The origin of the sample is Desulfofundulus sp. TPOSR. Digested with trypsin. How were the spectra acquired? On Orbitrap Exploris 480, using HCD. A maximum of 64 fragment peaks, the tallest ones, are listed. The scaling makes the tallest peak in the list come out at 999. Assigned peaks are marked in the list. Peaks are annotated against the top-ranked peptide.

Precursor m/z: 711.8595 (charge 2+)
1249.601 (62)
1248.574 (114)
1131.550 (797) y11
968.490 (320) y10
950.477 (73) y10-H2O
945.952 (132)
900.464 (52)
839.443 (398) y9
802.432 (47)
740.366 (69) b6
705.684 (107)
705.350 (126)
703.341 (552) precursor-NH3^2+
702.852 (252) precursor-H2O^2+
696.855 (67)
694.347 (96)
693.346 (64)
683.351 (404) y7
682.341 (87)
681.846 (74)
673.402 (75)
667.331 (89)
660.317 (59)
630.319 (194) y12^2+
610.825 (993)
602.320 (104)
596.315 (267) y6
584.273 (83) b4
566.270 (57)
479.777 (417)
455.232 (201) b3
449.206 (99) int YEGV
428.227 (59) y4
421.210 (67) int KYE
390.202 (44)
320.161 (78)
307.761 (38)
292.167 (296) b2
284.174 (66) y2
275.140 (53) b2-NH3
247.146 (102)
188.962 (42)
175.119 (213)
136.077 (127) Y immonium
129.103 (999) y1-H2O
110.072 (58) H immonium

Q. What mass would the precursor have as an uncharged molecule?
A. The calculation (m/z − 1.00728) × 2 returns 1421.704 Da.

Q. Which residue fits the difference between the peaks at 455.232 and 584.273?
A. The residue mass of glutamate (E) is 129.043, which matches the gap of 129.041.

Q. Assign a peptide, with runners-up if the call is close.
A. YKYEGVSPAGSHK - 99%

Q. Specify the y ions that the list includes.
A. y2, y4, y6, y7, y9, y10, y11 and y12.

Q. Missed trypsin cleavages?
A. 1 missed: after K2.